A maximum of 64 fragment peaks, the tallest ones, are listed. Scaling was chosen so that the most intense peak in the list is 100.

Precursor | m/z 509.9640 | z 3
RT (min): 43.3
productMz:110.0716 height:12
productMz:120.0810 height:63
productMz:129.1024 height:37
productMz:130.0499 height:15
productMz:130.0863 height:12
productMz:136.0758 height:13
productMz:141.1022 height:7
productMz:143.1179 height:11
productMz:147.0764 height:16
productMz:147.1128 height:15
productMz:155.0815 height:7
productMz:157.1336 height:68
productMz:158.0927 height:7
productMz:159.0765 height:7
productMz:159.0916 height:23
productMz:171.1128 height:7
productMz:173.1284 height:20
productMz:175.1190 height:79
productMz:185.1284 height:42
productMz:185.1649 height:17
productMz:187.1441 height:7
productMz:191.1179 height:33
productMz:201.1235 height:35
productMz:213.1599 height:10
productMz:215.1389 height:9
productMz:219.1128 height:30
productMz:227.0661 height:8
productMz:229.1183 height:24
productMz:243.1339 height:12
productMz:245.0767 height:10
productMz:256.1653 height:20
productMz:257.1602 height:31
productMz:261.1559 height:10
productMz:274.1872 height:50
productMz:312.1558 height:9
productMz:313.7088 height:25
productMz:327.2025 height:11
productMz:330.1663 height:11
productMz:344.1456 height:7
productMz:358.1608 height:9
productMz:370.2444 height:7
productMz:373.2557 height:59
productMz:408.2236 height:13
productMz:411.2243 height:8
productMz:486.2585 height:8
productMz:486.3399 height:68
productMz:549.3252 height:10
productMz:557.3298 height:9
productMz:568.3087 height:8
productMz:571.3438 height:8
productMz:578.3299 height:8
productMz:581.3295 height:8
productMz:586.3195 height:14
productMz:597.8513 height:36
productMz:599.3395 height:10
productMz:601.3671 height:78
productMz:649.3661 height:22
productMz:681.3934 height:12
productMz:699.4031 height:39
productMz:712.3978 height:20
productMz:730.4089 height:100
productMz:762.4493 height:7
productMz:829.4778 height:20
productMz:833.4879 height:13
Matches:
* [Carbamidomethyl]-AKLESLVEDLVVR (confidence 60%)
* AK[Carbamidomethyl]LESLVEDLVVR (confidence 15%)
The peaks do not settle the modification site.
Measured neutral mass: 1526.870 Da
Assignments (top candidate): 730.4089 is y6; 175.1190 is y1; 601.3671 is y5; 486.3399 is y4; 120.0810 is b2-H2O^2; 373.2557 is y3; 274.1872 is y2; 699.4031 is b6; 201.1235 is int. SL; 257.1602 is b2; 229.1183 is int. VE; 829.4778 is y7; 173.1284 is int. SL-CO; 712.3978 is y6-H2O; 185.1649 is int. LV-CO; 586.3195 is b5; 243.1339 is int. LE; 681.3934 is b6-H2O; 330.1663 is int. LES; 213.1599 is int. LV; 245.0767 is int. ED; 312.1558 is int. LES-H2O; 358.1608 is int. EDL; 215.1389 is int. LE-CO; 227.0661 is int. ED-H2O; 568.3087 is b5-H2O; 158.0927 is y1-NH3; 370.2444 is b3; 344.1456 is int. VED

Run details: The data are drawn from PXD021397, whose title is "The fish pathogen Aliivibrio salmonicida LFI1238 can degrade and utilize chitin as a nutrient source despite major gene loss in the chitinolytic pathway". The sample comes from Aliivibrio salmonicida LFI1238. Recorded for this sample: strain: LFI1238; medium: minimal medium with 1% beta-chitin as sole carbon source; time: mid-exponential phase. The proteins underwent trypsin digestion. Measured on Q Exactive (HCD).